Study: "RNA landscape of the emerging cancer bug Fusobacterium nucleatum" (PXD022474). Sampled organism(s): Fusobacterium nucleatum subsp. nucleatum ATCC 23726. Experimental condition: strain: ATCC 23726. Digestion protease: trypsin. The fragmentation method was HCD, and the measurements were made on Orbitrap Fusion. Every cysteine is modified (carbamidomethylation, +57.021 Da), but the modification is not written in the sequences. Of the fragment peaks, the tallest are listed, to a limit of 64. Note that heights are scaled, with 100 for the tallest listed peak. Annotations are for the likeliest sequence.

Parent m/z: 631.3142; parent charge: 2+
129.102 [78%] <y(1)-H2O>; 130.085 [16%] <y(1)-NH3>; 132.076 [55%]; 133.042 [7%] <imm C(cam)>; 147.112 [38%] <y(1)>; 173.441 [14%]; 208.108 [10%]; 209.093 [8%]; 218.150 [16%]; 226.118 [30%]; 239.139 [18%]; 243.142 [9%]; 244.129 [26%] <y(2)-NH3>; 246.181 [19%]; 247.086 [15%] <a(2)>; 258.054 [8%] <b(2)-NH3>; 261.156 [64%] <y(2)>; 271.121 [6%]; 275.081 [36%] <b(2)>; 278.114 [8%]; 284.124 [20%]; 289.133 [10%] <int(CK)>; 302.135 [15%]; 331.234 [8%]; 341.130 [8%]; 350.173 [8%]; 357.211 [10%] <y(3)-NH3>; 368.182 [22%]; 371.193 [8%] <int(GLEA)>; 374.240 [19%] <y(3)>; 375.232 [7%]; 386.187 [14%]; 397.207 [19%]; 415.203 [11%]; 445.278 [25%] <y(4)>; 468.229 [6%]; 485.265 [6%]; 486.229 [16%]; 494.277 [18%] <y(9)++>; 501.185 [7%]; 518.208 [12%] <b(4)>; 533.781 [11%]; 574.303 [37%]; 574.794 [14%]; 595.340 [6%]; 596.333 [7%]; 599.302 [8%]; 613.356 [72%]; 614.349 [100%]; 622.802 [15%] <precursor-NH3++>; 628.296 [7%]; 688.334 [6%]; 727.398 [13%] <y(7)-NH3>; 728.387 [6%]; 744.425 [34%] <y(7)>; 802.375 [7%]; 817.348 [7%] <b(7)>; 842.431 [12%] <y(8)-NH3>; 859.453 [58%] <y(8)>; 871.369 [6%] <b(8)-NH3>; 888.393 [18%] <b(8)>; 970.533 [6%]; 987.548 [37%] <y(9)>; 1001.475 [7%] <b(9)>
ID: NCKDGLEALNK, probability 99%
Modified residues: only the fixed ones
Molecular formula: C51H88N16O19S
Calculated mass: 1260.6132 Da
Mass error: +0.5 ppm
Explained intensity: 48%
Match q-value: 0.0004
Protein: Alcohol dehydrogenase, iron-dependent (HMPREF0397_0443, D5RB58)
Residues: 74-84
Taxon: Fusobacterium nucleatum
Measured neutral mass: 1260.614 Da
Order taken from the database: N1-C2, G5-E7